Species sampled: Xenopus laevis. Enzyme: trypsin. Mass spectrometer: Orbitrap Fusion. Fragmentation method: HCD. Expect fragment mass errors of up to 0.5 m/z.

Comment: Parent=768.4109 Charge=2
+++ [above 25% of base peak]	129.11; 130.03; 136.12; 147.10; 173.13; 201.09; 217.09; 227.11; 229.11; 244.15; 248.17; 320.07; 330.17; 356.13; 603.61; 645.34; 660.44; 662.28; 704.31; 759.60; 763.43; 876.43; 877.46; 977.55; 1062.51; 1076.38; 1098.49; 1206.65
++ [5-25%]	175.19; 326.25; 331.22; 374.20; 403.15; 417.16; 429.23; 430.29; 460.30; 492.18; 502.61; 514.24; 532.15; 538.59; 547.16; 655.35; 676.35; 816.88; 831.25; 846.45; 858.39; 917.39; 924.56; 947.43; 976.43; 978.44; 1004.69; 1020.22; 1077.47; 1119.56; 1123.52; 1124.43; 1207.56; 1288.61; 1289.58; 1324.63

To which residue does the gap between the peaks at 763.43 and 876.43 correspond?
Gap 113.00: leucine or isoleucine (L/I), residue mass 113.08.

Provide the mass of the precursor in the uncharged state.
M = (m/z − 1.00728) × 2 = 1534.807 Da.

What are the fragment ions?
147.10 y1; 248.17 y2; 460.30 y4; 662.28 y6; 763.43 y7; 876.43 y8; 1004.69 y9; 1119.56 y10; 1206.65 y11; 217.09 b2; 330.17 b3; 417.16 b4; 532.15 b5; 1076.38 b10; 1288.61 b12; 129.11 y1-H2O; 645.34 y6-NH3; 514.24 b5-H2O; 846.45 a8; 660.44 y12(2+) or b6; 759.60 precursor-H2O(2+); 877.46 y8 13C; 1077.47 b10 13C; 1207.56 y11 13C; 1289.58 b12 13C

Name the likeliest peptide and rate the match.
  TDISDKITSDLVTK [99%]

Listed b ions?
b2, b3, b4, b5, b10 and b12.

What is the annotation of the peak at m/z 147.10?
The identity of the m/z 147.10 peak is y1: the last residue (K), charge 1+.

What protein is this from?
Cytoskeleton-associated protein 5-A-like isoform X1 (LOC108715250, A0A8J1KHR5), residues 852 to 865; it is shared, with other genes numbering 2.

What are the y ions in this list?
y1, y2, y4, y6, y7, y8, y9, y10 and y11.